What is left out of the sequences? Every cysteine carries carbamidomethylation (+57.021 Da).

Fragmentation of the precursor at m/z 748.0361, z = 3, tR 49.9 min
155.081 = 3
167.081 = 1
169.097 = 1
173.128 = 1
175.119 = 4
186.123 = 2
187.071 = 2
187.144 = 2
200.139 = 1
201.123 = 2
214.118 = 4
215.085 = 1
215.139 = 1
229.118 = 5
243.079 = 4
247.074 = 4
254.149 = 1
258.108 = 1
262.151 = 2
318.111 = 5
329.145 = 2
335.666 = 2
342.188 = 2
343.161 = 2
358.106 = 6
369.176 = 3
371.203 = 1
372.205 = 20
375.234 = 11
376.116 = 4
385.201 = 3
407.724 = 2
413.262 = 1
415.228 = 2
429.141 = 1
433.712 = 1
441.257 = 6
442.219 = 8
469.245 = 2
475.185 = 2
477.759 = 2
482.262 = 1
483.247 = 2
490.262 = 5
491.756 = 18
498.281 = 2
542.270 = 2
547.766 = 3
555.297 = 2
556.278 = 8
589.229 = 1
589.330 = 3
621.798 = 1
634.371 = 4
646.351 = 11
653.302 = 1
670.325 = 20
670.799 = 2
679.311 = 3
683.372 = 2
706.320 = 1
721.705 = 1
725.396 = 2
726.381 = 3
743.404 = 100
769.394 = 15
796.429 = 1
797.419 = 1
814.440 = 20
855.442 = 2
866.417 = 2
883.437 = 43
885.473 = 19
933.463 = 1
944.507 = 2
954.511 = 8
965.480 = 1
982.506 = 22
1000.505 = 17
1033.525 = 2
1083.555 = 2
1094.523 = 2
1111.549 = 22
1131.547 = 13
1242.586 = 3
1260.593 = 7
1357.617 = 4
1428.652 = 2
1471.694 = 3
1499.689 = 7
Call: RGQVGGDVNVEMDAAPGVDLSR
Chance of being right: 0.99
Bonds covered: 19 of 21; Protein's organism: Homo sapiens; Cleavage: one end was not made by the enzyme; Order taken from the database: R1-Q3
Peak annotations:
y1	175.119
y2	262.151
y3	375.234
y4	490.262
y5	589.330
y6	646.351
y7	743.404
y7^2+	372.205
y8	814.440
y8^2+	407.724
y9	885.473
y10	1000.505
y11	1131.547
y12	1260.593
b3	342.188
b4	441.257
b5	498.281
b6	555.297
b7	670.325
b7^2+	335.666
b8	769.394
b8^2+	385.201
b9	883.437
b9^2+	442.219
b10	982.506
b10^2+	491.756
b11	1111.549
b11^2+	556.278
b12	1242.586
b12^2+	621.798
b13	1357.617
b13^2+	679.311
b14	1428.652
b15	1499.689
y7-H2O	725.396
y7-NH3	726.381
y8-H2O	796.429
y8-NH3	797.419
b7-NH3	653.302
b9-NH3	866.417
b9-NH3^2+	433.712
b10-NH3	965.480
b10-NH3^2+	483.247
b11-NH3	1094.523
b11-NH3^2+	547.766
b13-NH3^2+	670.799
b14-NH3^2+	706.320
a4	413.262
a9	855.442
a10	954.511
a11	1083.555
a15	1471.694
int PG	155.081
int AP	169.097
int LS-CO	173.128
int VN-CO	186.123
int DA	187.071
int LS	201.123
int VN	214.118
int VE	229.118
int MD	247.074
int PGV	254.149
int DAA	258.108
int MDA	318.111
int DVN	329.145
int NVE	343.161
int EMD-H2O	358.106
int PGVD	369.176
int EMD	376.116
int VEMD	475.185
int PGVDL	482.262

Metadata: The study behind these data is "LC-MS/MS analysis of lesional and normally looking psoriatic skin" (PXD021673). Species: Homo sapiens. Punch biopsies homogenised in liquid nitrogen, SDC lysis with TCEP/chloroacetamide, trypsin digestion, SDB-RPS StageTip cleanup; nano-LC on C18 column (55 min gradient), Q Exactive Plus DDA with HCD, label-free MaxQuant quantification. Experimental condition: material: healthy skin; clinical group: healthy volunteer. Proteolysis: trypsin. Fragmentation was done with HCD.